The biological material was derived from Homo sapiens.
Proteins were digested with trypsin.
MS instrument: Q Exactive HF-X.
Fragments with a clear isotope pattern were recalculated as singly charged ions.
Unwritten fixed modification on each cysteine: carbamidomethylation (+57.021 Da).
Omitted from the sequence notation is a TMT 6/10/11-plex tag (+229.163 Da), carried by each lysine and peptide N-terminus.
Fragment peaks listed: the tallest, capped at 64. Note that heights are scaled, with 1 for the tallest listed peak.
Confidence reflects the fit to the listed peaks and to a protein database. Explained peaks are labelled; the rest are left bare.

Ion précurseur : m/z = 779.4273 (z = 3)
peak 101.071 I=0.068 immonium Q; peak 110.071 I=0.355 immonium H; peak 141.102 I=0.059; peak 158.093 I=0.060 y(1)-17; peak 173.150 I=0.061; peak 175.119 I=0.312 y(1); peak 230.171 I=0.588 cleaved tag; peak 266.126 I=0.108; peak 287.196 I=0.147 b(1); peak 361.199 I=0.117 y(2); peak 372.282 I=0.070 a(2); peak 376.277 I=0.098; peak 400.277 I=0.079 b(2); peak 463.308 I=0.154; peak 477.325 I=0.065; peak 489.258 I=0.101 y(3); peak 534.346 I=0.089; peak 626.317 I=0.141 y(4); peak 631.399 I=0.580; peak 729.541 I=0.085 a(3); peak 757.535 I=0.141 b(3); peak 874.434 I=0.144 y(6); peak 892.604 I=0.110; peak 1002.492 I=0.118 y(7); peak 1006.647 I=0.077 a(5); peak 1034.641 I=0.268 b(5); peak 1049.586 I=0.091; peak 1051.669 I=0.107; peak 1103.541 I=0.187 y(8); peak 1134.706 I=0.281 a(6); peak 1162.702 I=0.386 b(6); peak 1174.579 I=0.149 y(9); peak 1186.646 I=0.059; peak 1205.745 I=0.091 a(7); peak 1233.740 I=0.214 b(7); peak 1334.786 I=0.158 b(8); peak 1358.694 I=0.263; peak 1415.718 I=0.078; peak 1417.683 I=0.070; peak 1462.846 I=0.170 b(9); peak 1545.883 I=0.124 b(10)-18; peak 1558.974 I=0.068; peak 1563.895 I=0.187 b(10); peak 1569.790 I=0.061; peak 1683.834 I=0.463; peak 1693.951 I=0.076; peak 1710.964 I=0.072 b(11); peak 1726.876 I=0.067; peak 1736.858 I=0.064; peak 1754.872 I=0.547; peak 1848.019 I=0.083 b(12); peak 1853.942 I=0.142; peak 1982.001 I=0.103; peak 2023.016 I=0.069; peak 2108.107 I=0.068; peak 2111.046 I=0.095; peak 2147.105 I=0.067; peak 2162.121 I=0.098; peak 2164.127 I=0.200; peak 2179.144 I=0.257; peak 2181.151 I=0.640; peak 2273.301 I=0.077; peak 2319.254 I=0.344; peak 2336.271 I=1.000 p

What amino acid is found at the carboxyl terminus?
Arginine [R].

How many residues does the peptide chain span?
Number of residues: 15.

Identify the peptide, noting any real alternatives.
GLKYNQATQTFHQWR
Reliability: near certain
Alternative assignments: none found

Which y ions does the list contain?
y1, y2, y3, y4, y6, y7, y8 and y9.

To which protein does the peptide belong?
Protein enabled homolog (ENAH, Q8N8S7), residues 67 to 81.